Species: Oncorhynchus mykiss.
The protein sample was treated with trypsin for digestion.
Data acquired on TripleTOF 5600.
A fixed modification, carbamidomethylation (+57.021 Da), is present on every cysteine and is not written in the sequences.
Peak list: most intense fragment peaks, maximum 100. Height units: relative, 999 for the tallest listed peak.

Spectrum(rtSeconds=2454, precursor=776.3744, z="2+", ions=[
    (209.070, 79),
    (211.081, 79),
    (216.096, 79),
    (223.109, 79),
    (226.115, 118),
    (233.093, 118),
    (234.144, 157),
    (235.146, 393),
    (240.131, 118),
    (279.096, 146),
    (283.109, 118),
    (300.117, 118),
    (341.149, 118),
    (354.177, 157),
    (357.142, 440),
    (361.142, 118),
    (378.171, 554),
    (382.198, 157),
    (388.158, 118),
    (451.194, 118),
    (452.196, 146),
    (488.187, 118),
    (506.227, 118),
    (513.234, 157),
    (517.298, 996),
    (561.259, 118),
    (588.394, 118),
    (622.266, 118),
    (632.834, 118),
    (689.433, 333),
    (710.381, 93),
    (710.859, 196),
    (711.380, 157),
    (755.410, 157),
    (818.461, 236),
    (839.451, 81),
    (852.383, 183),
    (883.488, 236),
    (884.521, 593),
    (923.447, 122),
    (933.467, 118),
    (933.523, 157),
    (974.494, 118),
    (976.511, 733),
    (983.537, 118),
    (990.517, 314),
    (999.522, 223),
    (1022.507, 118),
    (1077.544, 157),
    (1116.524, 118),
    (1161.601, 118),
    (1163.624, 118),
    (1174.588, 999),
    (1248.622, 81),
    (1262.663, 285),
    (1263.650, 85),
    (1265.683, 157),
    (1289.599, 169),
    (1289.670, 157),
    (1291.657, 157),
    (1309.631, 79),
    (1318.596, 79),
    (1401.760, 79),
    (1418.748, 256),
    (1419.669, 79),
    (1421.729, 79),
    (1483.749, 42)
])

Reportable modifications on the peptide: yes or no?
Negative.

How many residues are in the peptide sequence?
15 residues long.

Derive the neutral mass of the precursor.
(m/z − 1.00728) × 2 = 1550.734 Da.

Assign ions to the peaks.
| m/z | ion |
|---|---|
| 234.144 | y2 |
| 517.298 | y5 |
| 818.461 | y8 |
| 990.517 | y10 |
| 1077.544 | y11 |
| 1174.588 | y12 |
| 1289.599 | y13 |
| 378.171 | b3 |
| 1318.596 | b13 |
| 235.146 | a2 |
| 300.117 | int. DPS |
| 357.142 | int. DPSG |

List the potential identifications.
VYDPSGDSTLPSVSK
Assignment confidence: 90%
Competing matches: none

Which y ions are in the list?
y2, y5, y8, y10, y11, y12 and y13.

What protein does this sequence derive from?
Nucleolar protein 58 (LOC118947557, A0A8K9WRF1), residues 428 to 442 (shared; other genes: 4).